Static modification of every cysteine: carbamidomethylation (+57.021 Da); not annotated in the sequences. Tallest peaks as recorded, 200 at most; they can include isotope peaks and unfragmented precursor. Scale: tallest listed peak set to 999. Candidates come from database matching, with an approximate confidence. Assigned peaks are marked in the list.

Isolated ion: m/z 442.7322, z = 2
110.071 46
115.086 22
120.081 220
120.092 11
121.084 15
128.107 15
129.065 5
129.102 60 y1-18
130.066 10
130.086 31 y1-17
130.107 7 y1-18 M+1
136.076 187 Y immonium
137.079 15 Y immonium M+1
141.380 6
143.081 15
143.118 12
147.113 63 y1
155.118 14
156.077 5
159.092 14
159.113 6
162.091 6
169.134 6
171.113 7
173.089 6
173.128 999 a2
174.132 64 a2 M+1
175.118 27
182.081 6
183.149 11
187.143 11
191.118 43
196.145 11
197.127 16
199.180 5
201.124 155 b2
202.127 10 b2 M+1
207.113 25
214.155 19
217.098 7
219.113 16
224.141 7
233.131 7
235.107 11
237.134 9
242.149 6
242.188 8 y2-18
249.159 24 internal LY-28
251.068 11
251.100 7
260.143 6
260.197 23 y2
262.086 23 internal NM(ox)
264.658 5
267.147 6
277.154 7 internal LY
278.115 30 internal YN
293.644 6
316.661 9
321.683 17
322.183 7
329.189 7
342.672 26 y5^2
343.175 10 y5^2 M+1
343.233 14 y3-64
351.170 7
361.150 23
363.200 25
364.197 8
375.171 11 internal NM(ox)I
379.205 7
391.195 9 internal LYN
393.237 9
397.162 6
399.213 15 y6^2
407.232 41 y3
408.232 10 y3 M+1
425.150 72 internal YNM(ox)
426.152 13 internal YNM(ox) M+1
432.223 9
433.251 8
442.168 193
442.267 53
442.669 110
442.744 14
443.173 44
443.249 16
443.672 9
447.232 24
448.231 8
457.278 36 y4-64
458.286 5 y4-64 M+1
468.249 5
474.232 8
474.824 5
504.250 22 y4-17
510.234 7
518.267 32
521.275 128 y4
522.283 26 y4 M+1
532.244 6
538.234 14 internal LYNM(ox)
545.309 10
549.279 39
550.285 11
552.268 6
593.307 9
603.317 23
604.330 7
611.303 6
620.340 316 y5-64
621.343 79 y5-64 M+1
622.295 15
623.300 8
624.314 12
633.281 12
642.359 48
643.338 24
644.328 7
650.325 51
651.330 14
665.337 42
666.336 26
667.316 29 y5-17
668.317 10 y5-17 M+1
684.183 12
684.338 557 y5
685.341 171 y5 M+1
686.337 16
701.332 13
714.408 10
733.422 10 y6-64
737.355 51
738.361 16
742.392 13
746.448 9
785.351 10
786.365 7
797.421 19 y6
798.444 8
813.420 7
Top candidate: SLYNM(ox)IK (0.99)
Error: +2.8 ppm; Backbone bonds with an ion: 6 of 6

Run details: Sample source (organism): Scophthalmus maximus. The sample: material: liver lipid droplets; time: 48 hours post-injection; treatment: PBS injection (control). For digestion, trypsin was used. Instrument and fragmentation method: Q Exactive HF, HCD.